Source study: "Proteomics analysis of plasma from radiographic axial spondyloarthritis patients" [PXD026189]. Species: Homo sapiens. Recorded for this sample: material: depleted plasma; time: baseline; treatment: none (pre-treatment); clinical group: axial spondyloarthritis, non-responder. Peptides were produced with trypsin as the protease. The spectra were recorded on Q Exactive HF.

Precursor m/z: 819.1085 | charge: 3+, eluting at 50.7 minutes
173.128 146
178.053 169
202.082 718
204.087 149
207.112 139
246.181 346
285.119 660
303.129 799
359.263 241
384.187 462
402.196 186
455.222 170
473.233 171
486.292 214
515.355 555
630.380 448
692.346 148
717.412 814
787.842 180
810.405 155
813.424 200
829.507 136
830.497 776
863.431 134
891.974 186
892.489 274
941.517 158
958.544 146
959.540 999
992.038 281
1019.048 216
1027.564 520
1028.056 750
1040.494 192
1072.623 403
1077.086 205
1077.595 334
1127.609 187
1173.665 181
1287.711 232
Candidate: SNTVASLHTEKNTLELSN(deam)GVIVK (99%)
Elemental formula: C105H179N29O38; Calculated monoisotopic mass: 2454.2966 Da; Precursor error: +2.9 ppm; Intensity explained: 80%; From protein: Apolipoprotein B-100 (APOB, P04114); Species: Homo sapiens; Precursor neutral mass: 2454.304 Da; Stretches of unproven order: S1-N2, S6-L7, T9-E10, G19-V20, V22-K23
Ions assigned:
202.08  b2
246.18  y2
285.12  b3-H2O
303.13  b3
359.26  y3
384.19  b4-H2O
402.20  b4
455.22  b5-H2O
473.23  b5
515.36  y5
630.38  y6
692.35  b13^2
717.41  y7
810.41  b8
830.50  y8
891.97  y16^2
941.52  y9-H2O
959.54  y9
992.04  y18^2
1019.05  y19-NH3^2
1027.56  y19^2
1040.49  b10
1072.62  y10
1077.09  y20^2
1077.60  y20^2 iso1
1127.61  y21^2
1173.67  y11
1287.71  y12